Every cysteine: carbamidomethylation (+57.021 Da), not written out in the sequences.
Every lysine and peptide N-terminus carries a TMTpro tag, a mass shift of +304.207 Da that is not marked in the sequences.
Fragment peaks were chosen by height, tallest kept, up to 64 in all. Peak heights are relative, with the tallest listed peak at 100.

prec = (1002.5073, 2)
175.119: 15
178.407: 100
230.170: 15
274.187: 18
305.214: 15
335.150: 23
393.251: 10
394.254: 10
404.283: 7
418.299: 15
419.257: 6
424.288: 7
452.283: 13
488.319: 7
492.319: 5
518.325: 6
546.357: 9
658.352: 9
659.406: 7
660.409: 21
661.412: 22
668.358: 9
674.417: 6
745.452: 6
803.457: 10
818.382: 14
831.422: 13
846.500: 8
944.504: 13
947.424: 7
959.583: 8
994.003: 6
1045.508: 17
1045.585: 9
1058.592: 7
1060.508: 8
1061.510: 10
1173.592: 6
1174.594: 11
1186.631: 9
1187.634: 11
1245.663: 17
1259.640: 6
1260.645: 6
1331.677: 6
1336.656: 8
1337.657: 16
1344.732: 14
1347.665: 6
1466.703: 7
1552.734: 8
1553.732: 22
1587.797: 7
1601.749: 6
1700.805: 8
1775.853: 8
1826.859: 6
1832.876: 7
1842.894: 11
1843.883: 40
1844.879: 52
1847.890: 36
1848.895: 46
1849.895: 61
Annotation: y1 +R = 175.119; y2 +V = 274.187; y6 = 658.352; y7 +C = 818.382; y8 +E = 947.424; y9 +L = 1060.508; y10 +L = 1173.592; y11 +Y = 1336.656; y13 +SE = 1552.734; b1 +F = 452.283; b3 +SE = 668.358; b4 +Y = 831.422; b5 +L = 944.504; b7 +LE = 1186.631; a1 = 424.288; parent-NH3++ = 994.003; intact tag = 305.214; y9 isotope = 1061.510; b7 isotope = 1187.634
Hits:
* FSEYLLECPSAEVR (confident)
Theoretical neutral mass: 2002.9995 Da | Explained intensity: 21% | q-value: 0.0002

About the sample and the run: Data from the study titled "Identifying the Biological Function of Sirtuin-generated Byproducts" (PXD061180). Sample species: Homo sapiens. Conditions of this sample: strain: HCT116; material: cell lysate; extract: soluble fraction after 48-58 °C heat gradient; multiplexed treatments: water control, O-acetyl-ADP-ribose, ADP-ribose, nicotinamide, NAD, AMP (1 mM each). Proteolysis was carried out with trypsin. Fragment spectra were generated by HCD and measured on Orbitrap Fusion Lumos.